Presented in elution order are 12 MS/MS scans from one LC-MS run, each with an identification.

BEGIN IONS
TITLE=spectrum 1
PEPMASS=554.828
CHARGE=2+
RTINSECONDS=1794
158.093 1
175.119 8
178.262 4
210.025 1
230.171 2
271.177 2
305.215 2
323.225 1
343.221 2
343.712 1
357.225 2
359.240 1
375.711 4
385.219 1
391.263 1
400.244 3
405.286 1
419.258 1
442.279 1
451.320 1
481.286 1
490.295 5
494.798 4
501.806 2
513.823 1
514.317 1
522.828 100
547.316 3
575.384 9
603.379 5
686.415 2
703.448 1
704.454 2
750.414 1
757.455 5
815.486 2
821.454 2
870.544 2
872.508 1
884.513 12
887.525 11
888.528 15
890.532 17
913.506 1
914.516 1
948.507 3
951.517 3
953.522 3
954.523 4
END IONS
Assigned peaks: {"158.093": "y1-NH3", "175.119": "y1", "271.177": "y2-NH3", "305.215": "whole tag", "359.240": "y3", "391.263": "a1", "419.258": "b1", "442.279": "y4-CH4SO", "490.295": "b2", "522.828": "precursor-CH4SO 2+", "575.384": "a3", "603.379": "b3", "686.415": "b4-CH4SO", "750.414": "b4", "757.455": "b5-CH4SO", "821.454": "b5"}
Proposed sequence: [TMTpro]-NAIM[Oxidation]AIR
Posterior probability: 85%
Other possibilities: other (15%)
Mods: a TMTpro tag on the N-terminus and oxidation on M4; Measured neutral mass: 1107.641 Da; Order taken from the database: none

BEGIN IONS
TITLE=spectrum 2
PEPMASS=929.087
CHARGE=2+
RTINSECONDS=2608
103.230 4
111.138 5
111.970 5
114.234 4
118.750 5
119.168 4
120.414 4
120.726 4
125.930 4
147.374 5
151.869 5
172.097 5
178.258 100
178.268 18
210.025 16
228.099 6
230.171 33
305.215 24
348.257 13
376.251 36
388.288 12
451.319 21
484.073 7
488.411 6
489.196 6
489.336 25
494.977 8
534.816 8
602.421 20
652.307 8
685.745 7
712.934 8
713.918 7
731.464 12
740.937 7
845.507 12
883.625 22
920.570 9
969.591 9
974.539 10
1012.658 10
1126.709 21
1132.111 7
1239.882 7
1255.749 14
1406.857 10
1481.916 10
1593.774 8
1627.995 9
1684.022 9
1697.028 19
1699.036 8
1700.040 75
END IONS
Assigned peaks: {"305.215": "whole tag", "348.257": "a1", "376.251": "b1", "451.319": "y1", "489.336": "b2", "602.421": "b3", "731.464": "b4", "845.507": "b5", "883.625": "y2", "920.570": "precursor-NH3 2+", "974.539": "b6", "1012.658": "y3", "1126.709": "y4", "1255.749": "y5", "1406.857": "b7", "1481.916": "y7"}
Proposed sequence: [TMTpro]-ALLENEK[TMTpro]K[TMTpro]
Posterior probability: 99%
Other possibilities: nothing close
Mods: a TMTpro tag on the N-terminus, a TMTpro tag on K7 and a TMTpro tag on K8; From protein: Moesin (Msn, P26041); Measured neutral mass: 1856.159 Da; Order taken from the database: none

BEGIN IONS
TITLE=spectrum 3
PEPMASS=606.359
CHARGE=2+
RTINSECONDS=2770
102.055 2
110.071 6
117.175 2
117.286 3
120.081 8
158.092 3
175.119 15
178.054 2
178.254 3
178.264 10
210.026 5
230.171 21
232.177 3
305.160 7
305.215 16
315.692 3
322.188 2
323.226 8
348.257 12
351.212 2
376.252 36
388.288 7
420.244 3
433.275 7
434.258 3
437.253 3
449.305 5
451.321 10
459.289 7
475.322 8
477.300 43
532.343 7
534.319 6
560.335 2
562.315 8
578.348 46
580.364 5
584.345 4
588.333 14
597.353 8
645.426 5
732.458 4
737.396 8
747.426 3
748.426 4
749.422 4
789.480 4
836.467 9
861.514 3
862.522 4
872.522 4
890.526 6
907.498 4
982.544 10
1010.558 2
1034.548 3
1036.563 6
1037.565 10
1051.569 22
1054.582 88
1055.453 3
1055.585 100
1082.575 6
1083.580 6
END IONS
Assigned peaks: {"120.081": "Imm-F", "158.092": "y1-NH3", "175.119": "y1", "305.160": "y2-NH3", "305.215": "whole tag", "322.188": "y2", "348.257": "a1", "376.252": "b1", "475.322": "b2", "532.343": "b3", "597.353": "precursor-H2O 2+", "645.426": "b4", "732.458": "b5", "737.396": "y7", "789.480": "b6", "836.467": "y8", "872.522": "b7-H2O", "890.526": "b7"}
Proposed sequence: [TMTpro]-AVGLSGTFR
Posterior probability: 99%
Other possibilities: nothing close
Mods: a TMTpro tag on the N-terminus; From protein: Collagen alpha-1(XVIII) chain (Col18a1, P39061); Measured neutral mass: 1210.703 Da; Order taken from the database: none

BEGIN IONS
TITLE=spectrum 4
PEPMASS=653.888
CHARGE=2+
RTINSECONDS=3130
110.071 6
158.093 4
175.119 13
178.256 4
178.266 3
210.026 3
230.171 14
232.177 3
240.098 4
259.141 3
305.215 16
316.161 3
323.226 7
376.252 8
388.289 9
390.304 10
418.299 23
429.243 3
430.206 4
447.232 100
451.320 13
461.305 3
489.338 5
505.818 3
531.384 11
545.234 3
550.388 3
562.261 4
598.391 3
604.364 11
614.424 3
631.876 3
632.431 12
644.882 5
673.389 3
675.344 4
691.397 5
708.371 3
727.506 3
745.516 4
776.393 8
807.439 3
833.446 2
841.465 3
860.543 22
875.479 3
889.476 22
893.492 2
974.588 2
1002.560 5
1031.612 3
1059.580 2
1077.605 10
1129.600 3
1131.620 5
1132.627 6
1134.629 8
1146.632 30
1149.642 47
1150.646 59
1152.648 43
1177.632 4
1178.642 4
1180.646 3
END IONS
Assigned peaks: {"158.093": "y1-NH3", "175.119": "y1", "259.141": "y2-NH3", "305.215": "whole tag", "316.161": "y3-NH3", "390.304": "a1", "418.299": "b1", "430.206": "y5-NH3", "447.232": "y5", "531.384": "b2", "545.234": "y6-NH3", "562.261": "y6", "614.424": "b3-H2O", "632.431": "b3", "644.882": "precursor-H2O 2+", "675.344": "y7", "727.506": "b4-H2O", "745.516": "b4", "776.393": "y8", "860.543": "b5", "889.476": "y9", "974.588": "b7", "1031.612": "b8"}
Proposed sequence: [TMTpro]-ILTIDGGGTR
Posterior probability: 99%
Other possibilities: nothing close
Mods: a TMTpro tag on the N-terminus; From protein: Calcium-independent phospholipase A2-gamma (Pnpla8, Q8K1N1); Measured neutral mass: 1305.761 Da; Order taken from the database: none

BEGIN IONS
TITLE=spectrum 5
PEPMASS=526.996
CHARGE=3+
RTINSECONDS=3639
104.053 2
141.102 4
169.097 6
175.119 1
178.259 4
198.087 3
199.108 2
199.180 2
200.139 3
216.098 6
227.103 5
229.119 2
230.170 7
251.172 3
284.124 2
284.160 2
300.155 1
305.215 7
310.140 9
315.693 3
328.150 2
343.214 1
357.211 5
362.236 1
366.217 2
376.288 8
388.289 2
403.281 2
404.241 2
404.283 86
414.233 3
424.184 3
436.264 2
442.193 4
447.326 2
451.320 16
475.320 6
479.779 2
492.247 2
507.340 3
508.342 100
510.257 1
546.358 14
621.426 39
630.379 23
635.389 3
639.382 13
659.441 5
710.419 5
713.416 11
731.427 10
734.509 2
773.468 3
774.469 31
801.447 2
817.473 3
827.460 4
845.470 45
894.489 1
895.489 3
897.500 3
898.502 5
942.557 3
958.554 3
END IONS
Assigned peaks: {"198.087": "internal TN-H2O", "199.108": "internal PE-CO", "216.098": "internal TN", "227.103": "internal PE", "305.215": "whole tag", "310.140": "internal PET-H2O", "328.150": "internal PET", "376.288": "a1", "404.283": "b1", "442.193": "internal PETN", "451.320": "y1", "508.342": "y2", "621.426": "y3", "630.379": "b3", "713.416": "b4-H2O", "731.427": "b4", "734.509": "y4", "817.473": "a5", "827.460": "b5-H2O", "845.470": "b5", "958.554": "b6"}
Proposed sequence: [TMTpro]-VPETNILGK[TMTpro]
Posterior probability: 99%
Other possibilities: nothing close
Mods: a TMTpro tag on the N-terminus and a TMTpro tag on K9; From protein: Short/branched chain specific acyl-CoA dehydrogenase, mitochondrial (Acadsb, Q9DBL1); Measured neutral mass: 1577.966 Da; Order taken from the database: P2-E3

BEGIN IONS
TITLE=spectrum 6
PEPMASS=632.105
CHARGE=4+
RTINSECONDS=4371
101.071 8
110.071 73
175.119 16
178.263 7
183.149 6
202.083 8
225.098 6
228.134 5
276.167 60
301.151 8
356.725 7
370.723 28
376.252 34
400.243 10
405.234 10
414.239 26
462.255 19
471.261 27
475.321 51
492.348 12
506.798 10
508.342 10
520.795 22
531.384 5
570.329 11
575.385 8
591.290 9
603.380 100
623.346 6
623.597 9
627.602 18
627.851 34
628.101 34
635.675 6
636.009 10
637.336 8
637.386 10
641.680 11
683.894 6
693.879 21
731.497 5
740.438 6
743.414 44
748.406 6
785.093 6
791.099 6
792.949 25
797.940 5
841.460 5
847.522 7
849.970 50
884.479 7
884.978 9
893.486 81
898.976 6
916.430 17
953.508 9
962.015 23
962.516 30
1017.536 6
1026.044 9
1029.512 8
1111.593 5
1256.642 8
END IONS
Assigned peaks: {"101.071": "Imm-Q", "110.071": "Imm-H", "175.119": "y1", "202.083": "internal SN", "225.098": "internal HS", "228.134": "internal VQ", "276.167": "y2", "301.151": "internal SNV", "370.723": "b4 2+", "376.252": "b1", "405.234": "b5-H2O 2+", "414.239": "b5 2+", "462.255": "b6-H2O 2+", "471.261": "b6 2+", "475.321": "b2", "520.795": "b7 2+", "570.329": "b8 2+", "575.385": "a3", "591.290": "y4", "603.380": "b3", "627.602": "precursor-H2O 4+", "627.851": "precursor-NH3 4+", "628.101": "precursor-NH3 4+ iso1", "637.336": "y10 2+", "641.680": "y16 3+", "683.894": "b10 2+", "693.879": "y11 2+", "740.438": "b4", "743.414": "y12 2+", "792.949": "y13 2+", "841.460": "y14-NH3 2+", "849.970": "y14 2+", "884.479": "y15-H2O 2+", "884.978": "y15-NH3 2+", "893.486": "y15 2+", "916.430": "y7-NH3", "953.508": "y16-NH3 2+", "962.015": "y16 2+", "962.516": "y16 2+ iso1", "1017.536": "y17-NH3 2+", "1026.044": "y17 2+", "1029.512": "y8-NH3", "1256.642": "y10-NH3"}
Proposed sequence: [TMTpro]-AVQHSNVVINLIGREWETR
Posterior probability: 99%
Other possibilities: nothing close
Mods: a TMTpro tag on the N-terminus; From protein: NADH dehydrogenase [ubiquinone] 1 alpha subcomplex subunit 9, mitochondrial (Ndufa9, Q9DC69); Measured neutral mass: 2524.391 Da; Order taken from the database: L11-E15, W16-E17

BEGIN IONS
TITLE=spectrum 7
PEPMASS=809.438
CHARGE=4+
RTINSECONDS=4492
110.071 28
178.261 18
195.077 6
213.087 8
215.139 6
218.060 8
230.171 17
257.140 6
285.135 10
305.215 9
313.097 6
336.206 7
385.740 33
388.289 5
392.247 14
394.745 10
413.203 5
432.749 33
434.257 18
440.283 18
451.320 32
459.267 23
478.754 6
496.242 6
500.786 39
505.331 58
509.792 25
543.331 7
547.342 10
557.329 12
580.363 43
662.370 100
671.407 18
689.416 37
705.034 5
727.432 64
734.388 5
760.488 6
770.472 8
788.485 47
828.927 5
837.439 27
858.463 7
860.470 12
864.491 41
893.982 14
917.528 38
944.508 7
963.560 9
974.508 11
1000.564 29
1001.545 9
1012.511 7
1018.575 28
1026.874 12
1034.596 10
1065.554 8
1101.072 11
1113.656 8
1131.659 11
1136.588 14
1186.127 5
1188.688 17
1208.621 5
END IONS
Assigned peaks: {"110.071": "Imm-H", "305.215": "whole tag", "392.247": "b1", "413.203": "internal PSID", "432.749": "y4 2+", "451.320": "y1", "580.363": "y2", "727.432": "y3", "864.491": "y4", "893.982": "b11 2+", "944.508": "b12 2+", "1186.127": "b16 2+"}
Proposed sequence: [TMTpro]-SQK[TMTpro]GDSPSIDYTELLQHFEK[TMTpro]
Posterior probability: 90%
Other possibilities: nothing close
Mods: a TMTpro tag on the N-terminus, a TMTpro tag on K3 and a TMTpro tag on K20; From protein: Protein VAC14 homolog (Vac14, Q80WQ2); Measured neutral mass: 3233.723 Da; Order taken from the database: Q2-Y11, E13-Q16

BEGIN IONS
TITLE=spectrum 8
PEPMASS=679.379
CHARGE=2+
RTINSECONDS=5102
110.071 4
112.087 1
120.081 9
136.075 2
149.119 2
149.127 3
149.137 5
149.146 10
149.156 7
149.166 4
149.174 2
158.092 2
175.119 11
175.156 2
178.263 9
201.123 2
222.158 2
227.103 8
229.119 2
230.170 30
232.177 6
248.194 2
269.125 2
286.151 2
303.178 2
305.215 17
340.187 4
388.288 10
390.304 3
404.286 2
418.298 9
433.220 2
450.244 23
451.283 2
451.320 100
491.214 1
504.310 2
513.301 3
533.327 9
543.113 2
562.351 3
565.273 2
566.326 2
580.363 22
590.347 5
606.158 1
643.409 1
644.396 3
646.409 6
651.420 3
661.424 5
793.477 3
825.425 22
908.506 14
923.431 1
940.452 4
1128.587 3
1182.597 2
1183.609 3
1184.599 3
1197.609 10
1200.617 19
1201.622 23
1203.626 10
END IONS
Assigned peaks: {"112.087": "Imm-R-NH3", "120.081": "Imm-F", "158.092": "y1-NH3", "175.119": "y1", "286.151": "y2-NH3", "303.178": "y2", "305.215": "whole tag", "390.304": "a1", "418.298": "b1", "433.220": "y3-NH3", "450.244": "y3", "491.214": "internal DLFD", "533.327": "b2", "565.273": "y4", "646.409": "b3", "793.477": "b4", "825.425": "y6", "908.506": "b5", "923.431": "y7-NH3", "940.452": "y7"}
Proposed sequence: [TMTpro]-IDLFDFQR
Posterior probability: 99%
Other possibilities: nothing close
Mods: a TMTpro tag on the N-terminus; From protein: F-box/LRR-repeat protein 20 (Fbxl20, Q9CZV8); Measured neutral mass: 1356.743 Da; Order taken from the database: none

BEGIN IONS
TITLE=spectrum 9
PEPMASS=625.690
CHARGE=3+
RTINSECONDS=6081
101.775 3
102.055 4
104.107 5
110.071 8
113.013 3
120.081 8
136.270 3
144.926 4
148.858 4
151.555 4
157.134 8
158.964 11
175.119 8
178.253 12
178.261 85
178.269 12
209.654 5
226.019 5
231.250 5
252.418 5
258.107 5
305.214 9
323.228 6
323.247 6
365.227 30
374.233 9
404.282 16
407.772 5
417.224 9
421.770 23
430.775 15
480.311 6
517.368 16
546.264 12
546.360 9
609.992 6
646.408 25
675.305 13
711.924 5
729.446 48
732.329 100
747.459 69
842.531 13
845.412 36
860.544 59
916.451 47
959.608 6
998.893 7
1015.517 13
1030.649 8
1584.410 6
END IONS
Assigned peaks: {"102.055": "Imm-E", "175.119": "y1", "258.107": "internal EQ", "305.214": "whole tag", "404.282": "b1", "417.224": "y3", "517.368": "b2", "546.264": "y4", "646.408": "b3", "675.305": "y5", "729.446": "b4-H2O", "732.329": "y6", "747.459": "b4", "842.531": "b5-H2O", "845.412": "y7", "860.544": "b5", "916.451": "y8", "959.608": "b6", "1015.517": "y9", "1030.649": "b7"}
Proposed sequence: [TMTpro]-VLETLVALGEEQNR
Posterior probability: 99%
Other possibilities: nothing close
Mods: a TMTpro tag on the N-terminus; From protein: HEAT repeat-containing protein 5B (Heatr5b, Q8C547); Measured neutral mass: 1874.048 Da; Order taken from the database: Q12-N13

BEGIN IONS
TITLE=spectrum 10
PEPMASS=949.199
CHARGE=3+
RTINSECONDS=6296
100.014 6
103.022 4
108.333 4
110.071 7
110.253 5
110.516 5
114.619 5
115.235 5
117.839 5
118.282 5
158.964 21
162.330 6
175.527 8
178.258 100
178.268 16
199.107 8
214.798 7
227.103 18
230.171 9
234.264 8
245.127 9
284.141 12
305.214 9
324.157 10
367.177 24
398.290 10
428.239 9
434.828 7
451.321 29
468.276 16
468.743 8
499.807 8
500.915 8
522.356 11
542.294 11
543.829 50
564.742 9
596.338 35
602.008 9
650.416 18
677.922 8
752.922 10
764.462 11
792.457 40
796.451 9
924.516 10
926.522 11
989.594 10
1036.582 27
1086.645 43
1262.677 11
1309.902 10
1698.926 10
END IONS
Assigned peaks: {"305.214": "whole tag", "324.157": "internal PEP", "451.321": "y1", "468.276": "b1", "522.356": "y2", "543.829": "y7 2+", "596.338": "b2", "650.416": "y3", "764.462": "a4", "792.457": "b4", "989.594": "y6", "1036.582": "b6", "1086.645": "y7", "1262.677": "b8"}
Proposed sequence: [TMTpro]-YQPVPFPEPWTLPPEIQAK[TMTpro]
Posterior probability: 99%
Other possibilities: nothing close
Mods: a TMTpro tag on the N-terminus and a TMTpro tag on K19; From protein: LIM domain only 7 (Lmo7, A0AAQ4VMW3); Measured neutral mass: 2844.575 Da; Order taken from the database: P3-V4, P5-F6, P7-E8, P9-L12, P14-I16

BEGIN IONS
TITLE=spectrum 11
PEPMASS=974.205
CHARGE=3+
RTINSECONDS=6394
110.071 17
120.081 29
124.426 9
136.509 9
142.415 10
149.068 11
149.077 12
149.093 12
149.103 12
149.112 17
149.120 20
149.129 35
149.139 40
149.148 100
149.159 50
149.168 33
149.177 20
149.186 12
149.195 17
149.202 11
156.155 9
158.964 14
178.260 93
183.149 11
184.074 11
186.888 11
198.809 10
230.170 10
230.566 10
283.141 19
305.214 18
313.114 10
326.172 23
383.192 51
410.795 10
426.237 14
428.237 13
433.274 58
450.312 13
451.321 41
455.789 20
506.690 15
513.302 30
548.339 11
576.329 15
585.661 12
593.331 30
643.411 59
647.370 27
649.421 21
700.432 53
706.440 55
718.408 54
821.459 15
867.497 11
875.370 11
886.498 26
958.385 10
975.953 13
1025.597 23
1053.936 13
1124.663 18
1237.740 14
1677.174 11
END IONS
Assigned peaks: {"120.081": "Imm-F", "305.214": "whole tag", "326.172": "internal PID", "383.192": "internal GPID", "433.274": "b1", "451.321": "y1", "513.302": "b2-NH3", "593.331": "internal PLGPID", "643.411": "b3", "649.421": "y3", "700.432": "b4", "706.440": "y4", "1025.597": "b7", "1124.663": "b8", "1237.740": "b9"}
Proposed sequence: [TMTpro]-QPLGPIDVLFLSGGTDGQDGPTK[TMTpro]
Posterior probability: 90%
Other possibilities: nothing close
Mods: a TMTpro tag on the N-terminus and a TMTpro tag on K23; From protein: Glycerate kinase (Glyctk, Q8QZY2); Measured neutral mass: 2919.593 Da; Order taken from the database: P2-L3, P5-D7, F10-D19, P21-T22

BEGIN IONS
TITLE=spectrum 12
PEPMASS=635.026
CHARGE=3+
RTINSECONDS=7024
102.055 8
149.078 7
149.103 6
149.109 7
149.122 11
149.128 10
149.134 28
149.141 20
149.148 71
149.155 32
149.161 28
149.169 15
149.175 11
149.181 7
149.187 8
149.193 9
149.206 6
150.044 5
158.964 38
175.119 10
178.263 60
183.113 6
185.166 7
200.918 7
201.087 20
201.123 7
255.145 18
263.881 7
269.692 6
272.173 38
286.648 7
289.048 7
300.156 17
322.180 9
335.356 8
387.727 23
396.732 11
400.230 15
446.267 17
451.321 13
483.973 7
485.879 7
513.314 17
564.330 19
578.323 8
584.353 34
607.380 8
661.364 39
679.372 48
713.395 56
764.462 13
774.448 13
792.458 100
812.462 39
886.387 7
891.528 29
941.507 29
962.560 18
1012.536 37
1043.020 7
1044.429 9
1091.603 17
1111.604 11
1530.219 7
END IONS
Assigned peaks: {"102.055": "Imm-E", "175.119": "y1", "201.087": "internal AE", "255.145": "y2-NH3", "272.173": "y2", "300.156": "internal VAE", "400.230": "y3", "513.314": "y4", "578.323": "b2", "584.353": "y5", "661.364": "b3-H2O", "679.372": "b3", "713.395": "y6", "764.462": "a4", "774.448": "b4-H2O", "792.458": "b4", "812.462": "y7", "891.528": "b5", "941.507": "y8", "962.560": "b6", "1012.536": "y9", "1091.603": "b7", "1111.604": "y10"}
Proposed sequence: [TMTpro]-WSTLVAEVEALQPR
Posterior probability: 99%
Other possibilities: nothing close
Mods: a TMTpro tag on the N-terminus; From protein: Utrophin (Utrn, E9Q6R7); Measured neutral mass: 1902.056 Da; Order taken from the database: W1-S2

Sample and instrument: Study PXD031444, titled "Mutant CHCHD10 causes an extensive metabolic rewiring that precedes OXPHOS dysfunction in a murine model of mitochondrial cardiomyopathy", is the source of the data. Organism of origin: Mus musculus. Sample details: material: heart. Peptides were produced with trypsin as the protease. MS2 spectra: HCD, acquired on Orbitrap Fusion Lumos.